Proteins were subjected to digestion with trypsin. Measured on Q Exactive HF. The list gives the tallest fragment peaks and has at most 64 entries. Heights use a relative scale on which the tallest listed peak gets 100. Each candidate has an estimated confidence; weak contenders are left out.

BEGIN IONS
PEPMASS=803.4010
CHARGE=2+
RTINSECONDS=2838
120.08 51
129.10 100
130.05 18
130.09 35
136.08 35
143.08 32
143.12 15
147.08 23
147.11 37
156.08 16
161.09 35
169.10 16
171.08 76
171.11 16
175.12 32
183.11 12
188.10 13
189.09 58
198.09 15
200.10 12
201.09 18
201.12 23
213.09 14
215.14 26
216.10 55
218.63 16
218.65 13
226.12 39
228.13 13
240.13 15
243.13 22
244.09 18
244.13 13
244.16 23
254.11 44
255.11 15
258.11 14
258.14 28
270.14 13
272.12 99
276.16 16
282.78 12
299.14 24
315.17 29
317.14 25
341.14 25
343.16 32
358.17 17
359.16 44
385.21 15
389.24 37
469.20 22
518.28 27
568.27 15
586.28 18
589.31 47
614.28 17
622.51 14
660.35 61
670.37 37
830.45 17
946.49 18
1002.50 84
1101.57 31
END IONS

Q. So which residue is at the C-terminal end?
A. Residue: lysine (K).

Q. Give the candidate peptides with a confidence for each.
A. STTSQVGDAVAAELEK (99%)

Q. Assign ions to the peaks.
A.
| m/z | ion |
|---|---|
| 147.11 | y1 |
| 276.16 | y2 |
| 389.24 | y3 |
| 518.28 | y4 |
| 589.31 | y5 |
| 660.35 | y6 |
| 830.45 | y8 |
| 1002.50 | y10 |
| 1101.57 | y11 |
| 189.09 | b2 |
| 129.10 | y1-H2O |
| 130.09 | y1-NH3 |
| 258.14 | y2-H2O |
| 171.08 | b2-H2O |
| 272.12 | b3-H2O |
| 359.16 | b4-H2O |
| 586.28 | b6-H2O |
| 161.09 | a2 |
| 143.08 | int(AA) |
| 143.12 | int(AV-CO) |
| 171.11 | int(AV) |
| 188.10 | int(SQ-CO) |
| 198.09 | int(SQ-H2O) |
| 201.09 | int(AE) |
| 215.14 | int(EL-CO) |
| 216.10 | int(SQ) |
| 228.13 | int(QV) |
| 243.13 | int(EL) |
| 244.09 | int(GDA) |
| 315.17 | int(SQV) |
| 317.14 | int(TSQ) |
| 343.16 | int(VGDA) |
| 385.21 | int(AAEL) |

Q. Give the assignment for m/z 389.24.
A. At m/z 389.24 the ion is y3, which denotes the last 3 residues (LEK), charge 1+.

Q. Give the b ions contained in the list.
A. b2.

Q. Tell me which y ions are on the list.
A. y1, y2, y3, y4, y5, y6, y8, y10 and y11.

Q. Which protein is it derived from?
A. 3-isopropylmalate dehydrogenase (IFM53868_04902, A0ABQ1ARE7, Aspergillus udagawae), residues 347 to 362; the same sequence is also encoded elsewhere (other genes: 4).